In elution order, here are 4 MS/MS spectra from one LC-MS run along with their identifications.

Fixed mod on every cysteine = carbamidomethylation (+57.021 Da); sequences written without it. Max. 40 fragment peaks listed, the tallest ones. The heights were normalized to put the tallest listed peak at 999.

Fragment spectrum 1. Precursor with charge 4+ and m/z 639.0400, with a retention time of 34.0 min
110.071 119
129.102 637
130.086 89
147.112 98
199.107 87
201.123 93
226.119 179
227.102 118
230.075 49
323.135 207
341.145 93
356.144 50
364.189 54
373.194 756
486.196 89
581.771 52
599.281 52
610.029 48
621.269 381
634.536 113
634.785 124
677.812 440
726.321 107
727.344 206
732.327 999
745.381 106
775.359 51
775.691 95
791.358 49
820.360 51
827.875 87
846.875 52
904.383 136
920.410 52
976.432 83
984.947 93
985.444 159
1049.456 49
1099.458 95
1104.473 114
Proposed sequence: DNKPEEEEQVIHEDDERPSEK selected as M+1
Assignment confidence: good
Calculated mass: 2551.1310 Da | Taxon: Homo sapiens | Neutral mass: 2552.131 Da (M+1 peak)
Assignments:
ion	m/z
y1	147.112
y6	745.381
y6++	373.194
y9	1104.473
y10++	621.269
y11++	677.812
y12++	727.344
y15++	920.410
y16++	984.947
y17++	1049.456
y18+++	732.327
y20++++	610.029
b2	230.075
b8++	486.196
b9	1099.458
b14++	846.875
b15++	904.383
y1-H2O	129.102
y1-NH3	130.086
y6-H2O++	364.189
y16-NH3++	976.432
b3-NH3	341.145
parent-NH3++++	634.536
internal PE-CO	199.107
internal PE	227.102
internal PEE	356.144
imm(H)	110.071
parent-NH3++++ M+1	634.785
y16++ M+1	985.444

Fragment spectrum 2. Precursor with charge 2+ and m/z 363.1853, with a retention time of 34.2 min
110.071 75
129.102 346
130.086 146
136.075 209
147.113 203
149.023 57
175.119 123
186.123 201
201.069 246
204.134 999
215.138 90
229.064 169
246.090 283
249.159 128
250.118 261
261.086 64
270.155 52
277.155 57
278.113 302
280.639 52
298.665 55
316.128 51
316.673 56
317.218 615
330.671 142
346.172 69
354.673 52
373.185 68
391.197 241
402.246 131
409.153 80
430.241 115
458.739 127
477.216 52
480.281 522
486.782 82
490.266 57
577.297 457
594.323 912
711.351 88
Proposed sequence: MNYLGK
Assignment confidence: firm
Calculated mass: 724.3578 Da | Taxon: Homo sapiens | Neutral mass: 724.356 Da
Assignments:
ion	m/z
y1	147.113
y2	204.134
y3	317.218
y4	480.281
y5	594.323
b2	246.090
b3	409.153
y1-H2O	129.102
y1-NH3	130.086
y2-H2O	186.123
y5-NH3	577.297
b2-NH3	229.064
parent-NH3++	354.673
internal YL-CO	249.159
internal NY-CO	250.118
internal YL	277.155
internal NY	278.113
internal NYL	391.197
imm(Y)	136.075

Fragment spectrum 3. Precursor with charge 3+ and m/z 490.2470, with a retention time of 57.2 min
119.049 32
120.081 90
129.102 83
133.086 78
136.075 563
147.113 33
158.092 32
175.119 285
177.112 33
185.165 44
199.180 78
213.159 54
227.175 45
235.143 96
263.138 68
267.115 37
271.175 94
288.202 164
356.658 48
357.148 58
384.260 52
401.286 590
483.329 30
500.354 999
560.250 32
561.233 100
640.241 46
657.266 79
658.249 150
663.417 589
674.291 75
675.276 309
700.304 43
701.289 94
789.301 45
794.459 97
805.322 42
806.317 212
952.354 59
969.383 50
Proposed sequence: KN[Deamidated]DMANMYVLLR
Assignment confidence: good
Close rivals: KNDMAN[Deamidated]MYVLLR [speculative]
Calculated mass: 1467.7214 Da | Taxon: Homo sapiens | Neutral mass: 1467.719 Da
Assignments for the leading candidate:
ion	m/z
y1	175.119
y2	288.202
y3	401.286
y4	500.354
y5	663.417
y6	794.459
b5	561.233
b6	675.276
b7	806.317
b8	969.383
y1-NH3	158.092
y2-NH3	271.175
y3-NH3	384.260
y4-NH3	483.329
b6-H2O	657.266
b6-NH3	658.249
b8-NH3	952.354
internal VL-CO	185.165
internal LL-CO	199.180
internal VL	213.159
internal LL	227.175
internal YV-CO	235.143
internal YV	263.138
imm(Y)	136.075

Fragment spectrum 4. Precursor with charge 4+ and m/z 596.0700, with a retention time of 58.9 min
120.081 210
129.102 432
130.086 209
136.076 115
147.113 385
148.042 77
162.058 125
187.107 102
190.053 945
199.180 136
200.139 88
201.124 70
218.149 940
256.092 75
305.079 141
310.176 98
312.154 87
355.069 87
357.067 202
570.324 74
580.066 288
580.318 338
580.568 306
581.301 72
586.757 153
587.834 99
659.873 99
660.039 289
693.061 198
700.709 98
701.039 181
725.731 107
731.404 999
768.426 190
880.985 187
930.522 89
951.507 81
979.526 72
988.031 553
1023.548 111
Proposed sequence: [Acetyl]-M[Oxidation]DVFLMIRRHKTTIFTDAK
Assignment confidence: good
Calculated mass: 2380.2395 Da | Taxon: Homo sapiens | Neutral mass: 2380.251 Da
Assignments:
ion	m/z
y1	147.113
y2	218.149
y16+++	660.039
y17+++	693.061
y18+++	731.404
b1	190.053
b2	305.079
y1-H2O	129.102
y1-NH3	130.086
y2-H2O	200.139
y2-NH3	201.124
a1	162.058
parent-CH4SO++++	580.066
imm(F)	120.081
parent-CH4SO++++ M+1	580.318
parent-CH4SO++++ M+2	580.568

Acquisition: Source organism: Homo sapiens. Proteolytic enzyme: trypsin. Fragmentation | HCD.